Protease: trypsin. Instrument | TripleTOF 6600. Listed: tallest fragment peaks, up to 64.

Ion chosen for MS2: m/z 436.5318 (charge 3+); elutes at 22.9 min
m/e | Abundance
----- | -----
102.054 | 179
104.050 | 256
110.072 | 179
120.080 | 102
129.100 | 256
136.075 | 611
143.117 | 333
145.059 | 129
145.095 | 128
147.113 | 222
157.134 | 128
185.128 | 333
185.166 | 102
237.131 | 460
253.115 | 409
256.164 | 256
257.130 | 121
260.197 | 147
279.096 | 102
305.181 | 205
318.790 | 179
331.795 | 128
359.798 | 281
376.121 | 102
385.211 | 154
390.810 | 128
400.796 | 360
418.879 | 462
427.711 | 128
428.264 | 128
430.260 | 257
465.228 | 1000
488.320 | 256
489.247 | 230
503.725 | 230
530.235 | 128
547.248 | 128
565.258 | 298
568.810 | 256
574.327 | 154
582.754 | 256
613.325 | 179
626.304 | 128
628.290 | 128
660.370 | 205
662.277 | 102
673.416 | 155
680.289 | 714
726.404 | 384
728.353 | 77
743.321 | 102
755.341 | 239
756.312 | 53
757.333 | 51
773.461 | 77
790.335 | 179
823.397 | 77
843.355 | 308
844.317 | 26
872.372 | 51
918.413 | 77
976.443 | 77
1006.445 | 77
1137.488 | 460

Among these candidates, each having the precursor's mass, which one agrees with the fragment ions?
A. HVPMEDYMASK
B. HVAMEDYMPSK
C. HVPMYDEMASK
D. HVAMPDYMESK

HVPMYDEMASK, choice C.

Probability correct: 99%
Interpreted peaks:
- imm E, 102.054
- imm M, 104.050
- imm H, 110.072
- y1-H2O+, 129.100
- imm Y, 136.075
- y1+, 147.113
- b2+, 237.131
- y3+, 305.181
- b4+, 465.228
- y5-H2O+, 547.248
- y5+, 565.258
- b5+, 628.290
- y6-H2O+, 662.277
- y6+, 680.289
- b6+, 743.321
- y7+, 843.355
- b7+, 872.372